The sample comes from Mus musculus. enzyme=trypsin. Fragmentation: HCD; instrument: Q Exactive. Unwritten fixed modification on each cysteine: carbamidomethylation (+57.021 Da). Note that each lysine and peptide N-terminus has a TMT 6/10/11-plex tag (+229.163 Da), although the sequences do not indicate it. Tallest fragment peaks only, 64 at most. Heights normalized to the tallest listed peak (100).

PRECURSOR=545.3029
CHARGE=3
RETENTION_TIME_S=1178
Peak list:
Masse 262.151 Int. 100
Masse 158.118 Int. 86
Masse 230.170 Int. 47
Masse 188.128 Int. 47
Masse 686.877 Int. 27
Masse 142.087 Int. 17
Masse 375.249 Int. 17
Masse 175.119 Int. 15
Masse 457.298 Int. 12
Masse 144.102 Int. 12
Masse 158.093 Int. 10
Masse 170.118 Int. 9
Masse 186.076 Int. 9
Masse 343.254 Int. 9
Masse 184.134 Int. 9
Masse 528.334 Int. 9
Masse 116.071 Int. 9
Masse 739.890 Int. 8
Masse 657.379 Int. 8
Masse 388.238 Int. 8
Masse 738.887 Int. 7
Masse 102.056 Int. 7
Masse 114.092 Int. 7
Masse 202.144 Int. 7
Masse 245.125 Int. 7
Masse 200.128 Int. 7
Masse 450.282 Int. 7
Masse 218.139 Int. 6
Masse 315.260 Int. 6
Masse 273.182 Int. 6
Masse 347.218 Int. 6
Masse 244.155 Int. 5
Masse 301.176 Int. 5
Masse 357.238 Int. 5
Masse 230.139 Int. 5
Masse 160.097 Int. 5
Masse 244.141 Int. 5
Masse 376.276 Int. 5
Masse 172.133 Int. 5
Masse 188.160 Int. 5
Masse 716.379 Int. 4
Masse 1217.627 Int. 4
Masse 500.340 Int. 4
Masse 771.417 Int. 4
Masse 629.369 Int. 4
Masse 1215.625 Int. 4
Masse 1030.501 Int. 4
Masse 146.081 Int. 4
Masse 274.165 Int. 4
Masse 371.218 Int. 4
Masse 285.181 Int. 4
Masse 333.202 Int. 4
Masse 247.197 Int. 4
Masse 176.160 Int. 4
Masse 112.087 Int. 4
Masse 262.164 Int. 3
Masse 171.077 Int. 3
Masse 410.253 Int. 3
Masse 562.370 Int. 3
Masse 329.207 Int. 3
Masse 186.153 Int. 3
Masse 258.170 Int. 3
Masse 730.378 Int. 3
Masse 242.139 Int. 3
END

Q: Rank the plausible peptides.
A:
1. LNAENEKDSR, probability 99%

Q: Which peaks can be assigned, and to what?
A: 102.06 imm. E; 112.09 imm. R-NH3; 158.09 y1-NH3; 175.12 y1; 230.17 intact tag; 244.14 y2-H2O; 245.13 y2-NH3; 262.15 y2; 315.26 a1; 343.25 b1; 457.30 b2; 500.34 a3; 528.33 b3; 629.37 b7²⁺; 657.38 b4; 686.88 b8²⁺; 716.38 internal NEKD; 771.42 b5

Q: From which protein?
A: Autophagy-related protein 16-1 (Atg16l1, Q8C0J2), residues 205 to 214.

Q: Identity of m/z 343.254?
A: At m/z 343.254: b1, corresponding to the first residue (L), charge 1+.

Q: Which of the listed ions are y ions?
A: y1 and y2.

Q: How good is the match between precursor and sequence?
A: The mass error is +1.9 ppm, as the calculated m/z is 545.3018.